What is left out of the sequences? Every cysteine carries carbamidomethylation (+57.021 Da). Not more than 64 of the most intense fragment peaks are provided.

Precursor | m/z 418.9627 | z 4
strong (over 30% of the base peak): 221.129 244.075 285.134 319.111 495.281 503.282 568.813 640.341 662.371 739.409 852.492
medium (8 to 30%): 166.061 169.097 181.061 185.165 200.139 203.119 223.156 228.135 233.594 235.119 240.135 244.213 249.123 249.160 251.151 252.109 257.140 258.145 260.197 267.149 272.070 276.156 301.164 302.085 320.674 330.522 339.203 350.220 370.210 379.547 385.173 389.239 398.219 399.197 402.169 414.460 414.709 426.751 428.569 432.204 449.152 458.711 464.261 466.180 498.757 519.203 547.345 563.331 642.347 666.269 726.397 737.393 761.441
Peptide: QCTFFHIVHNLEK
Estimated confidence: 99%
Molecular formula: C76H113N21O20S | Error: +1.5 ppm | Cleavages seen: 9 of 12 | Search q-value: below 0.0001 | Protein: Glycosyltransferase, putative (EHI_085980, C4M353) | Taxon: Entamoeba histolytica
Ion assignments:
ion	m/z
internal NL-CO	200.14
internal TF-CO	221.13
internal HI-CO	223.16
internal NL	228.14
internal TF	249.12
internal HI	251.15
internal HN	252.11
internal FH-CO	257.14
y2-H2O+	258.15
b2-NH3+	272.07
y2+	276.16
internal FH	285.13
y5++	320.67
y8+++	330.52
internal HIV	350.22
y6++	370.21
y9+++	379.55
y3+	389.24
internal FHI	398.22
b6-H2O++	402.17
p-H2O++++	414.46
p-NH3++++	414.71
y7++	426.75
y10+++	428.57
internal FFH	432.20
b7-H2O++	458.71
internal IVHN	464.26
y8++	495.28
y4+	503.28
b4-H2O+	519.20
y9++	568.81
y5+	640.34
y10++	642.35
b5-H2O+	666.27
y6+	739.41
y7+	852.49

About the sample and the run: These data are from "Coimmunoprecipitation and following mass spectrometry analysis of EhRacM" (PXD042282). The sample analysed here came from Entamoeba histolytica HM-1:IMSS. Conditions of this sample: strain: HM-1:IMSS; material: trophozoites; genotype: HA-EhRacM overexpression; treatment: DSP crosslinking; medium: BIS medium; extract: anti-HA co-immunoprecipitation eluate. Peptides were generated by digestion with trypsin. Instrument: Orbitrap Fusion Lumos.